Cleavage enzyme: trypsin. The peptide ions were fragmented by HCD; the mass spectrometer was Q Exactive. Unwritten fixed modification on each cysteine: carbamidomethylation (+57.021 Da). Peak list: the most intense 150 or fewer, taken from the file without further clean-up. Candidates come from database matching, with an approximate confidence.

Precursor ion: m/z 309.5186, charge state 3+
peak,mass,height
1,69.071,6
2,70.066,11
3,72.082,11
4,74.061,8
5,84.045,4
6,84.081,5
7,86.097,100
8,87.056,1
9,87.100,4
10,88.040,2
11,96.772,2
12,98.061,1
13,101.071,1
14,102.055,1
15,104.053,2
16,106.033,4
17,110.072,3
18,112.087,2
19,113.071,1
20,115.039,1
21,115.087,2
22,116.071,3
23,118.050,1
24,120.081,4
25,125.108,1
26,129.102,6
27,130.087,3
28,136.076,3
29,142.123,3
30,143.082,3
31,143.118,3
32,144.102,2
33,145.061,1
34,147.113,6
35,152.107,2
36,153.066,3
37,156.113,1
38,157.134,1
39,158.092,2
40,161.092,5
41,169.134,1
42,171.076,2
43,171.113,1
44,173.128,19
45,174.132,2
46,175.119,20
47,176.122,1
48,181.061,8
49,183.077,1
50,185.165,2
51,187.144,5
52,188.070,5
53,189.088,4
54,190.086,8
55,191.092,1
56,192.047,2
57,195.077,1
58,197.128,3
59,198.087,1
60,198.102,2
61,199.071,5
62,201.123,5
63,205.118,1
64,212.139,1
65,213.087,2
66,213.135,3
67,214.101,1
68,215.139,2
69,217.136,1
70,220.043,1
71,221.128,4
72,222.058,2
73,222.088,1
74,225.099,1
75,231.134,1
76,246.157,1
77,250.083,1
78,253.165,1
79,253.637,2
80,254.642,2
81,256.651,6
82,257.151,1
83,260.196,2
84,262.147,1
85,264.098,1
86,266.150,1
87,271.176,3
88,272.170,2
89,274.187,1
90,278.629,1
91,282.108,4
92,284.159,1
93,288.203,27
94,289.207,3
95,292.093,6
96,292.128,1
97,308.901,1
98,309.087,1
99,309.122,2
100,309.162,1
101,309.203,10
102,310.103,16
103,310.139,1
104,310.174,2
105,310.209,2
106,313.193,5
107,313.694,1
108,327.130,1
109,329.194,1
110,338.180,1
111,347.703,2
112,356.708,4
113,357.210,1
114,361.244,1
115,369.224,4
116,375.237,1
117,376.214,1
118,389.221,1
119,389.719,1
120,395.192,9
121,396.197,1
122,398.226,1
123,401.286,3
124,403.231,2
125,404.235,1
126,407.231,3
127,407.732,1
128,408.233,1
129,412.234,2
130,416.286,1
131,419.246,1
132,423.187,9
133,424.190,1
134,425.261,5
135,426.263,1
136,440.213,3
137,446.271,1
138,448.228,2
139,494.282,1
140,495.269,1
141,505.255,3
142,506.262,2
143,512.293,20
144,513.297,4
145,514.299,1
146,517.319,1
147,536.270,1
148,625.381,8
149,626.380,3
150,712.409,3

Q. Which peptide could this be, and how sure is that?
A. LTSISHLR, 99%

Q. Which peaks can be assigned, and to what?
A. 86.097 [imm(L/I)], 288.203 [y2], 175.119 [y1], 512.293 [y4], 173.128 [int SI-CO], 74.061 [imm(T)], 625.381 [y5], 256.651 [y4²⁺], 425.261 [y3], 161.092 [int TS-CO], 187.144 [a2], 201.123 [int SI], 313.193 [y5²⁺], 356.708 [y6²⁺], 513.297 [y4 isotope], 87.100 [imm(L/I) isotope], 189.088 [int TS], 110.072 [imm(H)], 271.176 [y2-NH3], 712.409 [y6], 407.231 [y7²⁺], 289.207 [y2 isotope], 197.128 [b2-H2O], 626.380 [y5 isotope], 213.135 [y3²⁺], 347.703 [y6-H2O²⁺], 158.092 [y1-NH3], 215.139 [b2], 112.087 [imm(R-NH3)], 171.076 [int TS-H2O], 174.132 [int SI-CO isotope], 225.099 [int SH], 284.159 [b3-H2O], 357.210 [y6²⁺ isotope], 257.151 [y4²⁺ isotope], 398.226 [y7-H2O²⁺], 313.694 [y5²⁺ isotope], 338.180 [int ISH], 494.282 [y4-H2O], 407.732 [y7²⁺ isotope], 495.269 [y4-NH3], 408.233 [y7²⁺ 2nd isotope], 514.299 [y4 2nd isotope], 426.263 [y3 isotope], 176.122 [y1 isotope]

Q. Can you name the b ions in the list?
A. b2.

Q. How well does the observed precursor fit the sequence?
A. Taking 309.5188 as the calculated m/z, the error equals -0.6 ppm.

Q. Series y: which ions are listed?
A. y1, y2, y3, y4, y5, y6 and y7.

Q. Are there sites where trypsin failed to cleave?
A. Missed sites: 0.